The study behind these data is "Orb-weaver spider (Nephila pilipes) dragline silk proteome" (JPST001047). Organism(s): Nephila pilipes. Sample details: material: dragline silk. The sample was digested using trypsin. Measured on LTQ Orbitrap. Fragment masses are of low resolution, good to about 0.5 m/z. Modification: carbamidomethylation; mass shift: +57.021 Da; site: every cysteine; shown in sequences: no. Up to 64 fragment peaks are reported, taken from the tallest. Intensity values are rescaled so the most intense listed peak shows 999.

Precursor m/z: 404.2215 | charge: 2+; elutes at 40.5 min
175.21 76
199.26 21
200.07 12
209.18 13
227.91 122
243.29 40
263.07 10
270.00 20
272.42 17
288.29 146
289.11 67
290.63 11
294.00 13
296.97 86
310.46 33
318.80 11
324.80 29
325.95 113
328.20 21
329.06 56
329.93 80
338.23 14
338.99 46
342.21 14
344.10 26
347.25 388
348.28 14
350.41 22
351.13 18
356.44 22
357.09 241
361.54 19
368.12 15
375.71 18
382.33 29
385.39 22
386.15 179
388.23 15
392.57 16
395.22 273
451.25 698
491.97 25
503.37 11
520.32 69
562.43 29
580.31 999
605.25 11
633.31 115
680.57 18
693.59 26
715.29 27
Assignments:
175.21	y1
227.91	b3
288.29	y2
347.25	y5++
357.09	b4
395.22	p-H2O++
451.25	y3
520.32	b5
562.43	y4-H2O
580.31	y4
633.31	b6
693.59	y5
Leading candidate: GGIEYIR
Reliability: 99%
Modified residues: none | Molecular formula: C36H58N10O11 | Calculated monoisotopic mass: 806.4287 Da | Precursor error: -0.3 ppm | Backbone bonds with an ion: 5 of 6 | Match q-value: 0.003 | Protein match: Major ampullate spidroin 3C variant 1 (MaSp3C1, A0A8X6USJ2) | Residues: 2580-2586 | Organism: Nephila pilipes | Precursor neutral mass: 806.428 Da | Peptide ends: one end was not made by the enzyme | Residues the ladder does not order: none